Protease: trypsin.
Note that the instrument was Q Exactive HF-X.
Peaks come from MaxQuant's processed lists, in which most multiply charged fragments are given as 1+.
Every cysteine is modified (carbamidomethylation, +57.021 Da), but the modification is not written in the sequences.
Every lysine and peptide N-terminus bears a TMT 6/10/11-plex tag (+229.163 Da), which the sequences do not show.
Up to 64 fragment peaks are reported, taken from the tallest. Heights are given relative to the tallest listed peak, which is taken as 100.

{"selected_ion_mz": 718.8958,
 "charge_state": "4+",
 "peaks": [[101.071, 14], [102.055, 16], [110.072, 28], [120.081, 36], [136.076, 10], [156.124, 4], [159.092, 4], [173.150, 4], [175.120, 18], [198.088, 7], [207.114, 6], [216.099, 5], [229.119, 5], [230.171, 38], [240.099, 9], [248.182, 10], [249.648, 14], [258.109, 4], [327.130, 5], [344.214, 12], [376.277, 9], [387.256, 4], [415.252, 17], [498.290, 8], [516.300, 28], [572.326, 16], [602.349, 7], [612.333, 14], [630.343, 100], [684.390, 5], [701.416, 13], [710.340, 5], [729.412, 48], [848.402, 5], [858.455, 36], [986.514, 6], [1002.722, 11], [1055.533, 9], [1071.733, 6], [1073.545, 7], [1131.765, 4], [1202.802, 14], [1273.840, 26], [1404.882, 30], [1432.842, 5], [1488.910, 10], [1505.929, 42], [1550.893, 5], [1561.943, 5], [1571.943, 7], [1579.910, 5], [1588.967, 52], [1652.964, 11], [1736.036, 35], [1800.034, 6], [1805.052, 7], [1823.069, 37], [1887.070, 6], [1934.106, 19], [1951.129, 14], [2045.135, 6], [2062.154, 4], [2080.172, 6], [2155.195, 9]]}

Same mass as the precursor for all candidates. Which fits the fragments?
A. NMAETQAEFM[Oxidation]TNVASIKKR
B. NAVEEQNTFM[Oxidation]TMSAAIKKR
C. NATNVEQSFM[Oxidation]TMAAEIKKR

Answer: C

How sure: 99%
Peak annotations: imm. Q (101.07) | imm. E (102.06) | imm. F (120.08) | y1 (175.12) | int TN-H2O (198.09) | int TN (216.10) | int VE (229.12) | intact tag (230.17) | int EQ-H2O (240.10) | int EQ (258.11) | b1 (344.21) | a2 (387.26) | b2 (415.25) | b3-H2O (498.29) | b3 (516.30) | a4 (602.35) | b4-H2O (612.33) | b4 (630.34) | a5 (701.42) | b5 (729.41) | b6 (858.46) | b7 (986.51) | y4 (1002.72) | b8-H2O (1055.53) | b8 (1073.55) | y5 (1131.77) | y6 (1202.80) | y7 (1273.84) | y8 (1404.88) | y9-NH3 (1488.91) | y9 (1505.93) | y10-CH4SO (1588.97) | y10 (1652.96) | y11-CH4SO (1736.04) | y11 (1800.03) | y12-CH4SO (1823.07) | y12 (1887.07) | y13-CH4SO (1951.13) | y14-CH4SO (2080.17)